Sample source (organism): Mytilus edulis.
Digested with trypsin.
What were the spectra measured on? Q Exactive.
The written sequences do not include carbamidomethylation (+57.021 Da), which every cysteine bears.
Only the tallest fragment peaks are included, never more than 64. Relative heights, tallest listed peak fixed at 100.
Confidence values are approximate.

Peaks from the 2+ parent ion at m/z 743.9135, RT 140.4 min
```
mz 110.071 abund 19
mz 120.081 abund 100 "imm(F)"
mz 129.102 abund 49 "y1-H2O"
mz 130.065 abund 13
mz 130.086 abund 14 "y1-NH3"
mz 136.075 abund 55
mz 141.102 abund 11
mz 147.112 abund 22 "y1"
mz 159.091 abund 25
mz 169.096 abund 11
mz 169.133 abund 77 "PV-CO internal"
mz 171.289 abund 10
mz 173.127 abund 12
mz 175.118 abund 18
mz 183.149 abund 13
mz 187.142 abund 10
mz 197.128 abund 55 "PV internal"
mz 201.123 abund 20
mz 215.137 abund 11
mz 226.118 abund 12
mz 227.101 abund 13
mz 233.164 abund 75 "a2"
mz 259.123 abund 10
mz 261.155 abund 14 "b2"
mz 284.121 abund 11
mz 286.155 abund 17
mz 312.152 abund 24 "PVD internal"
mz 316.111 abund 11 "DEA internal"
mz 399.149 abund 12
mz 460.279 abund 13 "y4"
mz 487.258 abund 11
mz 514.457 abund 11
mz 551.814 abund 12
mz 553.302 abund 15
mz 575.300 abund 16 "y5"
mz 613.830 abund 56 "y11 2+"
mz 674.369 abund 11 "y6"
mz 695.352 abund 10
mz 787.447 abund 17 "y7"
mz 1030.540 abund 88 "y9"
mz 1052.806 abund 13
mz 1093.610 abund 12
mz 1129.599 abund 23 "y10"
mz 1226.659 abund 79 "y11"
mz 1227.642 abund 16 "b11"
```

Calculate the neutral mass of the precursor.
1485.812 Da, calculated as (m/z − 1.00728) × 2.

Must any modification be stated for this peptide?
No.

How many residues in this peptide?
Number of residues: 13.

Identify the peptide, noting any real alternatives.
IFPVDQLVDEAIK
P(correct): 0.99

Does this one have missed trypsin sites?
It has none.

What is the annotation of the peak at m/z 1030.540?
The peak at m/z 1030.540 is y9: the last 9 residues (DQLVDEAIK), charge 1+.

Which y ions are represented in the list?
y1, y4, y5, y6, y7, y9, y10 and y11.

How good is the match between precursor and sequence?
A theoretical m/z of 743.9112 puts the error at +3.1 ppm.